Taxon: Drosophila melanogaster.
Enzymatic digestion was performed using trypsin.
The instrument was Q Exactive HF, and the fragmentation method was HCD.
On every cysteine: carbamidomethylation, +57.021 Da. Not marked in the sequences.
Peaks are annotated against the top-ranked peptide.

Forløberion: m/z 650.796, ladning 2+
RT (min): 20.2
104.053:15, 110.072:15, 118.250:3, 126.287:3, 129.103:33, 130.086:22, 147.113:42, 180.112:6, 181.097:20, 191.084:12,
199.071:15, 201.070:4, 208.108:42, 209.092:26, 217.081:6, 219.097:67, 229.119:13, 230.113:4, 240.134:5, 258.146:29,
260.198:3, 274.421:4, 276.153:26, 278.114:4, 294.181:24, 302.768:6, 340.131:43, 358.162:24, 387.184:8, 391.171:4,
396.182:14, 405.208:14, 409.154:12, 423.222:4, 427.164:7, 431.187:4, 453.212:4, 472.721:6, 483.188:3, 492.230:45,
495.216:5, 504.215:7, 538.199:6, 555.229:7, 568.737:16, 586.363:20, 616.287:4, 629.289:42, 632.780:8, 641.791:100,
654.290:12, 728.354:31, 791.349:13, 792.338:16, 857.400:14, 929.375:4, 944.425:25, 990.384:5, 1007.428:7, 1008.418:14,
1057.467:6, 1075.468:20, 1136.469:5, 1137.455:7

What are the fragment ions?
147.113 y1
276.153 y2
492.230 y4
629.289 y5
728.354 y6
857.400 y7
944.425 y8
472.721 y8++
1075.468 y9
129.103 y1-H2O
130.086 y1-NH3
258.146 y2-H2O
387.184 y3-H2O
1057.467 y9-H2O
208.108 b2-H2O
209.092 b2-NH3
340.131 b3-NH3
427.164 b4-NH3
555.229 b5-H2O
654.290 b6-H2O
791.349 b7-H2O
792.338 b7-NH3
396.182 b7-H2O++
1007.428 b9-H2O
1008.418 b9-NH3
504.215 b9-H2O++
1136.469 b10-H2O
1137.455 b10-NH3
568.737 b10-H2O++
641.791 p-H2O++
199.071 internal SE-H2O
217.081 internal SE
229.119 internal EV
104.053 Imm-M
110.072 Imm-H

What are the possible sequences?
QPMSEVHSEEK (high)

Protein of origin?
Z band alternatively spliced PDZ-motif protein 67, isoform G (Zasp67, Q9VT49), residues 166 to 176.

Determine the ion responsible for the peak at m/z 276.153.
m/z 276.153 represents y2, namely the last 2 residues (EK), charge 1+.

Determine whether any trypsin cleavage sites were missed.
No, none.